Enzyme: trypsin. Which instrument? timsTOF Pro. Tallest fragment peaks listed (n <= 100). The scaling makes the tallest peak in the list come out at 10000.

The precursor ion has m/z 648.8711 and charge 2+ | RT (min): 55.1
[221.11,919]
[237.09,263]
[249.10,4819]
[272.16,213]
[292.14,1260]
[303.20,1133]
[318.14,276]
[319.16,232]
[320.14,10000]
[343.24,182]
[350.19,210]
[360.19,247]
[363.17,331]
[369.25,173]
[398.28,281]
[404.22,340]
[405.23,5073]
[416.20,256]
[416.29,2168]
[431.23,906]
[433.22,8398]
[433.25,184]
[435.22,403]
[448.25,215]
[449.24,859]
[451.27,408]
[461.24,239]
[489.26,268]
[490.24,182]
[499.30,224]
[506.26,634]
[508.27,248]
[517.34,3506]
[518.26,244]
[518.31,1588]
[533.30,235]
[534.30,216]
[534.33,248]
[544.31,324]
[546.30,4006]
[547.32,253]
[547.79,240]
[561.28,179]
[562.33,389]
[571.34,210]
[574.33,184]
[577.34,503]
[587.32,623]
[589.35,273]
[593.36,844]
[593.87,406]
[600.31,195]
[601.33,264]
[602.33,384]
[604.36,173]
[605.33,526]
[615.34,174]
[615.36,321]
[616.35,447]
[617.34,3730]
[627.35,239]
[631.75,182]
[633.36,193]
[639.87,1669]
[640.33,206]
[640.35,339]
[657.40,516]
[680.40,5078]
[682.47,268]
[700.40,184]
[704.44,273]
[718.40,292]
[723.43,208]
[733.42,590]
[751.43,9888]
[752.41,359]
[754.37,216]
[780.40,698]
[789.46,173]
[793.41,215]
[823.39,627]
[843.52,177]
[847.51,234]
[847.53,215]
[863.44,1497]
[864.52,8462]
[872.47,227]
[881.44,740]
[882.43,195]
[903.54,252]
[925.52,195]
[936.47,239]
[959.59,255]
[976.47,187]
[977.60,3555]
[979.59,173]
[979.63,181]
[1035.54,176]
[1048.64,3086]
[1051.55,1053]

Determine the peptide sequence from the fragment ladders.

Precursor record: m/z 648.8711 | charge 2+ | neutral mass 1295.728 Da.

y-ion ladder, read starting at the C-terminus, from H2O plus a proton (19.018):
y? 303.20: +284.18 = maybe K + R; order not shown
y? 416.29: +113.09 = L/I
y? 517.34: +101.05 = T
y? 680.40: +163.06 = Y
y? 751.43: +71.03 = A
y? 864.52: +113.09 = L/I
y? 977.60: +113.08 = L/I
y? 1048.64: +71.04 = A
MH+ minus the last y ion: 248.09 = maybe M(+15.99) + T; order not shown

Stepping through the b ions from the N-terminus, beginning from a proton (1.007):
b2 249.10: +248.09 = maybe M(+15.99) + T; order not shown
b3 320.14: +71.04 = A
b4 433.22: +113.08 = L/I
b5 546.30: +113.08 = L/I
b6 617.34: +71.04 = A
b7 780.40: +163.06 = Y
b8 881.44: +101.04 = T
b10 1051.55: +170.11 = maybe A + V, or G + L/I; order not shown
Step from the final b ion to the whole peptide (MH+ - H2O): 227.17 = maybe K + V; order not shown

Given the precursor mass, the b ion at 1051.55 and the y ion at 303.20 break bonds that are 57.01 apart: G

Reading, N- to C-terminus: [248.09]ALLAYTLG[227.17] (unresolved stretches are given as masses). I and L are not distinguished.

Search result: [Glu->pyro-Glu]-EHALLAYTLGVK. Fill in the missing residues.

The gap of 248.09 is [Glu->pyro-Glu]-EH, calculated 248.091.
The gap of 227.17 is VK, calculated 227.163.
Calculated mass 1295.724 Da; observed 1295.728 Da.

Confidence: 90%
Annotated peaks: y3 (303.20), y4 (416.29), y5 (517.34), y6 (680.40), y7 (751.43), y8 (864.52), y9 (977.60), y10 (1048.64), y11^2 (593.36), b2 (249.10), b3 (320.14), b4 (433.22), b5 (546.30), b6 (617.34), b7 (780.40), b8 (881.44), b10 (1051.55), y7-H2O (733.42), y9-H2O (959.59), b8-H2O (863.44), a2 (221.11), a3 (292.14), a4 (405.23), a5 (518.31), a7 (752.41), parent-H2O^2 (639.87), internal TLG (272.16), internal ALLA (369.25), internal LAYT (449.24)